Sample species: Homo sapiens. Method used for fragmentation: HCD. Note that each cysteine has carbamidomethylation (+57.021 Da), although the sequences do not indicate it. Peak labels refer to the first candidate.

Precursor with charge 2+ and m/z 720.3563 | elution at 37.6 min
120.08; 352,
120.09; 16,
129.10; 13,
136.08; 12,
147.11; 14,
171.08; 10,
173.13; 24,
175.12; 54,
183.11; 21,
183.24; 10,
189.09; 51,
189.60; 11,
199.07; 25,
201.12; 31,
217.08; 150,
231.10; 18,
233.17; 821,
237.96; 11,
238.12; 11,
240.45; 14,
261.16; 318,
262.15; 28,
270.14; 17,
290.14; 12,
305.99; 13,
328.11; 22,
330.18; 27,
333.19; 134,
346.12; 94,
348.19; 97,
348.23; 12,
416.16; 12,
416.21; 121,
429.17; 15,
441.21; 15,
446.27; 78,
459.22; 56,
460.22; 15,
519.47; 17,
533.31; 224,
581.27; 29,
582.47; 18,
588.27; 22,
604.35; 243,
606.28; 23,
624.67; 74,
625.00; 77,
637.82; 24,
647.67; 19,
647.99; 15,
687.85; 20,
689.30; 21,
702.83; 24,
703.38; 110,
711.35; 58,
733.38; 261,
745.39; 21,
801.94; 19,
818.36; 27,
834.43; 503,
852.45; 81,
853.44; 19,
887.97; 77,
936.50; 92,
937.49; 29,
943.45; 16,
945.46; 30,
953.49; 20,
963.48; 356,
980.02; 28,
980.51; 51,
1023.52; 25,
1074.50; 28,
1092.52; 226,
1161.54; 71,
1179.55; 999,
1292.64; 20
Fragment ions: y1 = 175.12 | y2 = 262.15 | y3 = 333.19 | y4 = 446.27 | y5 = 533.31 | y6 = 604.35 | y7 = 733.38 | y8 = 834.43 | y9 = 963.48 | y10 = 1092.52 | y11 = 1179.55 | y12 = 1292.64 | b2 = 261.16 | b3 = 348.19 | b5 = 606.28 | y9-H2O = 945.46 | y10-H2O = 1074.50 | y11-H2O = 1161.54 | y11-H2O++ = 581.27 | y12-H2O++ = 637.82 | b3-H2O = 330.18 | b4-H2O = 459.22 | b5-H2O = 588.27 | b7-H2O = 818.36 | a2 = 233.17 | p-H2O++ = 711.35 | internal LS-CO = 173.13 | internal LS-H2O = 183.11 | internal SE-CO = 189.09 | internal SE-H2O = 199.07 | internal LS = 201.12 | internal SE = 217.08 | internal ET = 231.10 | internal SEE-H2O = 328.11 | internal SEE = 346.12 | immonium F = 120.08
Possible sequences:
  FLSEETEASLASR (prob. 99%)
Theoretical neutral mass: 1438.6940 Da; Precursor mass error: +2.8 ppm; Intensity explained: 82%; Cleavages seen: 12 of 12; Measured neutral mass: 1438.698 Da